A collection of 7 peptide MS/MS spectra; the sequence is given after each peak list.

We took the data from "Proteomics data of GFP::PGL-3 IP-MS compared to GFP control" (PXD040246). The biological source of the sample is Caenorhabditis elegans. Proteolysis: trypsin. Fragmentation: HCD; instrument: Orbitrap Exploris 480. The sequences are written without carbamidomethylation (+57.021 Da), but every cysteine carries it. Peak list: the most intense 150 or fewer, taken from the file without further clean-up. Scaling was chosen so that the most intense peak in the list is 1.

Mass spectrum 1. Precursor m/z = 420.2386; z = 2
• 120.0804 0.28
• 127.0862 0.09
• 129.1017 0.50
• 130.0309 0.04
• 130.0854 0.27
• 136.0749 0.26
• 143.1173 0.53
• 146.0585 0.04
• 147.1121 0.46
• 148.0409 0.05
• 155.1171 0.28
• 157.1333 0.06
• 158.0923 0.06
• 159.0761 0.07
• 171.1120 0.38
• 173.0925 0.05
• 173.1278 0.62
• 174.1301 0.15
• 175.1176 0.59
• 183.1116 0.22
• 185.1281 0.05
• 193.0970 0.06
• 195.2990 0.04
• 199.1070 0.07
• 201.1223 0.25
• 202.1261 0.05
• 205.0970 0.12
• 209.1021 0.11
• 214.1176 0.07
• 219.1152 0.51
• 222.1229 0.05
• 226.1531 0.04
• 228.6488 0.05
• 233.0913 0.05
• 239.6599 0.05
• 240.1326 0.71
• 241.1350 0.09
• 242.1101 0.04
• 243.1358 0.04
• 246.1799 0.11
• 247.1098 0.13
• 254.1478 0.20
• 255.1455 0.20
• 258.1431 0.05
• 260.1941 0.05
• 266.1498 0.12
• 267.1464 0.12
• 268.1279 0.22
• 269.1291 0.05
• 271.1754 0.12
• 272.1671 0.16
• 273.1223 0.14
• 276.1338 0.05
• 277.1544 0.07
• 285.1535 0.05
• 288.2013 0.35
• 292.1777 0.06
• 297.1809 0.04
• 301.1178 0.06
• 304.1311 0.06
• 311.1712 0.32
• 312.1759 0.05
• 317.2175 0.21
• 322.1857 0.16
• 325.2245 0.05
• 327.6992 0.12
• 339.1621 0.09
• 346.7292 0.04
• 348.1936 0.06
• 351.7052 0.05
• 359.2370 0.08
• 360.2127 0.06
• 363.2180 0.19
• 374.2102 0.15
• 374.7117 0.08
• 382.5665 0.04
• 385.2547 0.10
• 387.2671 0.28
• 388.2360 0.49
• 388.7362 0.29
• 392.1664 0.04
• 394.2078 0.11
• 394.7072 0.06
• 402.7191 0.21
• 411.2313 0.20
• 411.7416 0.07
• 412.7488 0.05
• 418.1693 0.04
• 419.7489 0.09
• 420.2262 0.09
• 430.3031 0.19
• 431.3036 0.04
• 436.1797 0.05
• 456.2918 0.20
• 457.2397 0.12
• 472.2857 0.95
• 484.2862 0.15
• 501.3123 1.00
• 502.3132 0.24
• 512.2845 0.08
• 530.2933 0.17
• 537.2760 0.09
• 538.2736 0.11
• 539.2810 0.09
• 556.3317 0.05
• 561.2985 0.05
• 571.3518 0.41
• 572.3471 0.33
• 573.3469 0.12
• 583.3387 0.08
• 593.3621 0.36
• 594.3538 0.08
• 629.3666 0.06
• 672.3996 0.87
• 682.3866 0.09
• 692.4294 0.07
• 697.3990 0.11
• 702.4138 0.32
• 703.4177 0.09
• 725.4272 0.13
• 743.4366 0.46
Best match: M[Oxidation]VYLAVK - 99%
Formula: C39H66N8O10S
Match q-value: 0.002
Identified fragments: {"129.1017": "y1-H2O", "130.0854": "y1-NH3", "136.0749": "Imm-Y", "147.1121": "y1", "183.1116": "b2-CH4SO", "219.1152": "a2", "246.1799": "y2", "247.1098": "b2", "317.2175": "y3", "388.2360": "precursor-CH4SO^2+", "388.7362": "precursor-CH4SO^2+ isotope", "392.1664": "b3-H2O", "411.2313": "precursor-H2O^2+", "430.3031": "y4", "431.3036": "y4 isotope", "530.2933": "b5-CH4SO", "593.3621": "y5", "629.3666": "b6-CH4SO", "692.4294": "y6"}

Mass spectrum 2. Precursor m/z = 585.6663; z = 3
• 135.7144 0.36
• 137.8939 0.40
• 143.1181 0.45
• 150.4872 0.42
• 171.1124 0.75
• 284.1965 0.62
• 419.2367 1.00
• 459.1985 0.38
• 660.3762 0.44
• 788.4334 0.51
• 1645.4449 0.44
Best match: AVLLGLASNQQLQPFR - 90%
Formula: C79H131N23O22
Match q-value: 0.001
Identified fragments: {"143.1181": "a2", "171.1124": "b2", "284.1965": "b3", "419.2367": "y3", "660.3762": "y5", "788.4334": "y6"}

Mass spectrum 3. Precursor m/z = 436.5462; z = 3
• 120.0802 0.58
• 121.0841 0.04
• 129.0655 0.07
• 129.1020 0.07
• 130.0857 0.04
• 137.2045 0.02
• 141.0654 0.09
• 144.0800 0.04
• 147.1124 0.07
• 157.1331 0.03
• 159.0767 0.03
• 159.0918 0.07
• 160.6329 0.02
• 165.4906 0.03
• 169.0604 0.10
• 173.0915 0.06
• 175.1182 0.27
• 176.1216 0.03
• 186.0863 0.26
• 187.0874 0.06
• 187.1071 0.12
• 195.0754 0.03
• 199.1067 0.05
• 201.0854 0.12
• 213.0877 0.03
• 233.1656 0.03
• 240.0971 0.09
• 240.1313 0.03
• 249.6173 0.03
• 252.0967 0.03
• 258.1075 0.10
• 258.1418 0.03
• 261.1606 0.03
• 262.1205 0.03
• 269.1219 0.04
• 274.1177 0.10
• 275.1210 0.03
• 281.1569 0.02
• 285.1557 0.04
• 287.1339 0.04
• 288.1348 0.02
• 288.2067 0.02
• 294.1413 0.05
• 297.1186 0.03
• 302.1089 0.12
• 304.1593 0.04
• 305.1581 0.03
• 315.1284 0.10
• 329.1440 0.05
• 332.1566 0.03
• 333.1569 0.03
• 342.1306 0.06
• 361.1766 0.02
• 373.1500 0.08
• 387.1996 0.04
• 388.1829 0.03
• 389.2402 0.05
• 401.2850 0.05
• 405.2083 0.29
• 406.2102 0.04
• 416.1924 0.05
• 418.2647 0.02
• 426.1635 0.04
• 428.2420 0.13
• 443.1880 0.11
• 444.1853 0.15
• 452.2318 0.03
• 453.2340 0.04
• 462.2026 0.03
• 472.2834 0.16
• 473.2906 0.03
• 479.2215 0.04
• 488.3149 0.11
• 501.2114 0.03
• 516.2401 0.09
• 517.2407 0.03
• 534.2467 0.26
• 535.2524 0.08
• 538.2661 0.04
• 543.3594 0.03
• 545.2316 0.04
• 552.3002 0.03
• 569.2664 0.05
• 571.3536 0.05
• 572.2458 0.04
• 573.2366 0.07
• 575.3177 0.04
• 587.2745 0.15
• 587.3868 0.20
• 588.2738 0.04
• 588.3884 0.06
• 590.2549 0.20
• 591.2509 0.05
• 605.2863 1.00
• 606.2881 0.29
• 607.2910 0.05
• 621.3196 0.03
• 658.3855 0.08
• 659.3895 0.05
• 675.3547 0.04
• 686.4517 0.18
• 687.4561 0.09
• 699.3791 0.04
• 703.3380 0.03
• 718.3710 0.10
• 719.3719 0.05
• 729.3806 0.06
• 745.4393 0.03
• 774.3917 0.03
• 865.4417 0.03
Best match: GGAEQFIAETER - 99%
Formula: C55H86N16O21
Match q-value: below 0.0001
Identified fragments: {"120.0802": "Imm-F", "121.0841": "Imm-F isotope", "129.0655": "internal GA", "173.0915": "internal AE-CO", "175.1182": "y1", "176.1216": "y1 isotope", "186.0863": "b3", "187.0874": "b3 isotope", "201.0854": "internal AE", "233.1656": "internal FI-CO", "240.0971": "internal EQ-H2O", "258.1075": "internal EQ", "261.1606": "internal FI", "287.1339": "y2-NH3", "294.1413": "y5-H2O^2+", "297.1186": "b4-H2O", "304.1593": "y2", "315.1284": "b4", "329.1440": "internal AEQ", "387.1996": "y3-H2O", "388.1829": "y3-NH3", "405.2083": "y3", "406.2102": "y3 isotope", "426.1635": "b5-NH3", "443.1880": "b5", "516.2401": "y4-H2O", "517.2407": "y4-H2O isotope", "534.2467": "y4", "535.2524": "y4 isotope", "572.2458": "b6-H2O", "587.2745": "y5-H2O", "588.2738": "y5-H2O isotope", "590.2549": "b6", "605.2863": "y5", "606.2881": "y5 isotope", "607.2910": "y5 2nd isotope", "703.3380": "b7", "718.3710": "y6", "719.3719": "y6 isotope", "865.4417": "y7"}

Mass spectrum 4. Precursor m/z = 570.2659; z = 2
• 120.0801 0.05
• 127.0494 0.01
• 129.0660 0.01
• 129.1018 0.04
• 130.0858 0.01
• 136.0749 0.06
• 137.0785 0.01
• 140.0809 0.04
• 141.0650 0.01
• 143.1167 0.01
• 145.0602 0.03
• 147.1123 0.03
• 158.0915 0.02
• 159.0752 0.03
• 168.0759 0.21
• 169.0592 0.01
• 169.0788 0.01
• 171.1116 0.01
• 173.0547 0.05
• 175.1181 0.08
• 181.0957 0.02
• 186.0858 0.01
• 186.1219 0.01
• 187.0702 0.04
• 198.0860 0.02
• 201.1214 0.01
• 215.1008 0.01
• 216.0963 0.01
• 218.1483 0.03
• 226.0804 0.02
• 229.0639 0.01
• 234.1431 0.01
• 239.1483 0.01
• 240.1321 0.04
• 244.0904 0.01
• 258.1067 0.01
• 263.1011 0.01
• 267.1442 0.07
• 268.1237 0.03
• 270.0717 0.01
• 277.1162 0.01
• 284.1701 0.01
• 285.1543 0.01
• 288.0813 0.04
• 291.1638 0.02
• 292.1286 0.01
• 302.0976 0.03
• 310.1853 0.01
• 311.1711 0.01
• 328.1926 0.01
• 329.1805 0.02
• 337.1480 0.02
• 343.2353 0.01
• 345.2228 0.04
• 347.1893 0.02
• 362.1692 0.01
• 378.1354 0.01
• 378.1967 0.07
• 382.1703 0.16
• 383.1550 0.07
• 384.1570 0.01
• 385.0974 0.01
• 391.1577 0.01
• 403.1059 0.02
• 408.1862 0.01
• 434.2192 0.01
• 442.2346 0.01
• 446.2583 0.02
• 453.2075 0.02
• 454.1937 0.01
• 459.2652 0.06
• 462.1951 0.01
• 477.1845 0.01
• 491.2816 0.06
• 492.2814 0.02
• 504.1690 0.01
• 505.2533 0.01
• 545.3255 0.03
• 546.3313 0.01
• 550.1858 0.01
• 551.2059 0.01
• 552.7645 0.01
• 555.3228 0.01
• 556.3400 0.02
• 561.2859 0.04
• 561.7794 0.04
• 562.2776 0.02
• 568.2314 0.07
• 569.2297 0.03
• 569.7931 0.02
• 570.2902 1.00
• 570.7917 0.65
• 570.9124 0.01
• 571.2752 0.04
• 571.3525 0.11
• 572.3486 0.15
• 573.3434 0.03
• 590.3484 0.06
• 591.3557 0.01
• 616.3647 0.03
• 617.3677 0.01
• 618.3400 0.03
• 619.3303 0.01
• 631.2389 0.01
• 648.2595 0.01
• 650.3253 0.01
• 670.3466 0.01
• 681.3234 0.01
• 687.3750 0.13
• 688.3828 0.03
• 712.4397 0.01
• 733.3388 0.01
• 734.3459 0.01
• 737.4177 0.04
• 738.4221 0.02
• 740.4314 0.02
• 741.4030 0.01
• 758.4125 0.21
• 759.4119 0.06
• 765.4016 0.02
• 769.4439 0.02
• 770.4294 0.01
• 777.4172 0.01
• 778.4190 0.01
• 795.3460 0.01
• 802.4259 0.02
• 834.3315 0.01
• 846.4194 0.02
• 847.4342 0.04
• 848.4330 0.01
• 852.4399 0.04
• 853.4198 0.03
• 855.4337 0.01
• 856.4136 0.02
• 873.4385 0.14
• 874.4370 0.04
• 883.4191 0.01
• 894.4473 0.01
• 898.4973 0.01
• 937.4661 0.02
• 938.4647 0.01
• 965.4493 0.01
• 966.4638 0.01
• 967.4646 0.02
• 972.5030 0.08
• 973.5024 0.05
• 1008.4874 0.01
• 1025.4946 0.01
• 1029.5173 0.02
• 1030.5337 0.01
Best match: DGDDFVISGSK - 99%
Formula: C48H74N12O20
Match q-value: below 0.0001
Identified fragments: {"120.0801": "Imm-F", "129.1018": "y1-H2O", "130.0858": "y1-NH3", "145.0602": "a2", "147.1123": "y1", "173.0547": "b2", "234.1431": "y2", "270.0717": "b3-H2O", "288.0813": "b3", "291.1638": "y3", "362.1692": "internal DFV", "378.1967": "y4", "385.0974": "b4-H2O", "403.1059": "b4", "491.2816": "y5", "492.2814": "y5 isotope", "590.3484": "y6", "591.3557": "y6 isotope", "631.2389": "b6-H2O", "737.4177": "y7", "738.4221": "y7 isotope", "852.4399": "y8", "967.4646": "y9"}

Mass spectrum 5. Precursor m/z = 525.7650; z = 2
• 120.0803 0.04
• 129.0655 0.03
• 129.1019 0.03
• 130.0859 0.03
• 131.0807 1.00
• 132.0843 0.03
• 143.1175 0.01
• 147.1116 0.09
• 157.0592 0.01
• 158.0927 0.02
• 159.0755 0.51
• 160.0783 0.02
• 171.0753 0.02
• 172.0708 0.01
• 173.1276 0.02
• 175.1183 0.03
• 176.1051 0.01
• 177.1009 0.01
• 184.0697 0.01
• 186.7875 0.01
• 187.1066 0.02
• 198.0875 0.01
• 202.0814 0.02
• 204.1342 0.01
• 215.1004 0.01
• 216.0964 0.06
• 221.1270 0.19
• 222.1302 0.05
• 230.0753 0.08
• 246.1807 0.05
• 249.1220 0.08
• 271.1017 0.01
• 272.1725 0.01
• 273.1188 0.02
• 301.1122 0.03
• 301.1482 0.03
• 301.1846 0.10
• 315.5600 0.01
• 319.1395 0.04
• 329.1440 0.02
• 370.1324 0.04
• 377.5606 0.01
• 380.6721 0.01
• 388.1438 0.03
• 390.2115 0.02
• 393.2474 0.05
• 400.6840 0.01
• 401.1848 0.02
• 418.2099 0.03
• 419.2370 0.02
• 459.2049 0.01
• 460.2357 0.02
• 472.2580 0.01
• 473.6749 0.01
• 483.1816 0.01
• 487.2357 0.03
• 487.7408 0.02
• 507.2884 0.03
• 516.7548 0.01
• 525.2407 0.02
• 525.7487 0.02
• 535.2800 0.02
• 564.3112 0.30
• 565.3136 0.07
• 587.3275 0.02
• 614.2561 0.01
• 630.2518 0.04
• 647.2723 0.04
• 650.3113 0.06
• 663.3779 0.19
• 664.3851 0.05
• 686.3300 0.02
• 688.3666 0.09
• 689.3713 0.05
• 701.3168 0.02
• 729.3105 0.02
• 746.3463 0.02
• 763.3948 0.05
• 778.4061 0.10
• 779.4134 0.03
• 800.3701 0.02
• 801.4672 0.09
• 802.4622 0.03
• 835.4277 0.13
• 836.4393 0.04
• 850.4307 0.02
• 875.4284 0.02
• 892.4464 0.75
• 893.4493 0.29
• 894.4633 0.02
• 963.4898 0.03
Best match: SAGGDVGNFVK - 99%
Formula: C45H71N13O16
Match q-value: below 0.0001
Identified fragments: {"120.0803": "Imm-F", "129.0655": "internal AG", "129.1019": "y1-H2O", "130.0859": "y1-NH3", "131.0807": "a2", "132.0843": "a2 isotope", "147.1116": "y1", "159.0755": "b2", "160.0783": "b2 isotope", "172.0708": "internal GN", "187.1066": "internal DV-CO", "198.0875": "b3-H2O", "215.1004": "internal DV", "216.0964": "b3", "230.0753": "internal GGD", "246.1807": "y2", "273.1188": "b4", "301.1122": "internal AGGD", "319.1395": "internal GNF", "329.1440": "internal GGDV", "370.1324": "b5-H2O", "388.1438": "b5", "393.2474": "y3", "507.2884": "y4", "516.7548": "precursor-H2O^2+", "564.3112": "y5", "565.3136": "y5 isotope", "663.3779": "y6", "664.3851": "y6 isotope", "778.4061": "y7", "779.4134": "y7 isotope", "835.4277": "y8", "875.4284": "y9-NH3", "892.4464": "y9", "893.4493": "y9 isotope", "963.4898": "y10"}

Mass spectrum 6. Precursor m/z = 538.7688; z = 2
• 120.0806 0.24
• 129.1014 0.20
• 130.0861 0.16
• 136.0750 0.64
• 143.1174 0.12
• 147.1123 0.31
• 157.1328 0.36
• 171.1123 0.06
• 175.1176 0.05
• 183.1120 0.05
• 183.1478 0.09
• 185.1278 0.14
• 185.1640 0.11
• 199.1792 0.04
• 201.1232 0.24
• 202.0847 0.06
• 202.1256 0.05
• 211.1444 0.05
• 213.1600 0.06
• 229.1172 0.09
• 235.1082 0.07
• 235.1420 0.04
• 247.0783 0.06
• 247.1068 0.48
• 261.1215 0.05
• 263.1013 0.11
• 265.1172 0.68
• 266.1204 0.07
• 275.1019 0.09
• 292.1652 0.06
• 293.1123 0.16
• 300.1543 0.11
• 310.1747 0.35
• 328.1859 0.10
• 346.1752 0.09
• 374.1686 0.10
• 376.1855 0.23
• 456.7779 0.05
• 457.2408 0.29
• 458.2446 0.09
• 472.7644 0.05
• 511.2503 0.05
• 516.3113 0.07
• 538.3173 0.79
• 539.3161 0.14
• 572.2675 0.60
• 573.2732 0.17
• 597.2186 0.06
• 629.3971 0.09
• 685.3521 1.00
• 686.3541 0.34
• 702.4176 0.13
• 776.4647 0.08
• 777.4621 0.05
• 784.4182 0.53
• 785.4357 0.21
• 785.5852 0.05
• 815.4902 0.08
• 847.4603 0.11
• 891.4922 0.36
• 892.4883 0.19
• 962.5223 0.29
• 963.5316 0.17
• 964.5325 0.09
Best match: EYVLDFYK - 99%
Formula: C53H73N9O15
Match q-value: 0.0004
Identified fragments: {"120.0806": "Imm-F", "129.1014": "y1-H2O", "130.0861": "y1-NH3", "136.0750": "Imm-Y", "147.1123": "y1", "185.1640": "internal VL-CO", "201.1232": "internal LD-CO", "202.1256": "internal LD-CO isotope", "213.1600": "internal VL", "229.1172": "internal LD", "235.1082": "internal DF-CO", "263.1013": "internal DF", "265.1172": "a2", "266.1204": "a2 isotope", "275.1019": "b2-H2O", "292.1652": "y2-H2O", "293.1123": "b2", "310.1747": "y2", "328.1859": "internal VLD", "374.1686": "b3-H2O", "376.1855": "internal LDF", "457.2408": "y3", "458.2446": "y3 isotope", "572.2675": "y4", "573.2732": "y4 isotope", "685.3521": "y5", "686.3541": "y5 isotope", "784.4182": "y6"}

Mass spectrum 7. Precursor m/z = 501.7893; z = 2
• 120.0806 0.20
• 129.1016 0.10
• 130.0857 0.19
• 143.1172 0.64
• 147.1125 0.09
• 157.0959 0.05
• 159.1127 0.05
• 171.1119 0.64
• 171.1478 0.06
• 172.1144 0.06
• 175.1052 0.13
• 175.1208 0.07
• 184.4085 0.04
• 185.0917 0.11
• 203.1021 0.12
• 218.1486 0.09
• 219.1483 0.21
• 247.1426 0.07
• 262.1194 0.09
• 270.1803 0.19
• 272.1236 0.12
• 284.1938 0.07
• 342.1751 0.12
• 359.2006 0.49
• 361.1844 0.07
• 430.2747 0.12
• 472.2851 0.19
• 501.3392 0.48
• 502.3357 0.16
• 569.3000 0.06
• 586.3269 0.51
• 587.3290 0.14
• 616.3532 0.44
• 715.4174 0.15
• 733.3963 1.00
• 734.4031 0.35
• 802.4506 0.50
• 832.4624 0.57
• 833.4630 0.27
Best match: AVVFNIPSR - 99%
Formula: C46H75N13O12
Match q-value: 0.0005
Identified fragments: {"120.0806": "Imm-F", "143.1172": "a2", "157.0959": "internal PS-CO", "171.1119": "b2", "172.1144": "b2 isotope", "175.1208": "y1", "185.0917": "internal PS", "219.1483": "internal VF-CO", "247.1426": "internal VF", "262.1194": "internal FN", "270.1803": "b3", "342.1751": "y3-NH3", "359.2006": "y3", "361.1844": "internal VFN", "472.2851": "y4", "569.3000": "y5-NH3", "586.3269": "y5", "587.3290": "y5 isotope", "733.3963": "y6", "734.4031": "y6 isotope", "832.4624": "y7", "833.4630": "y7 isotope"}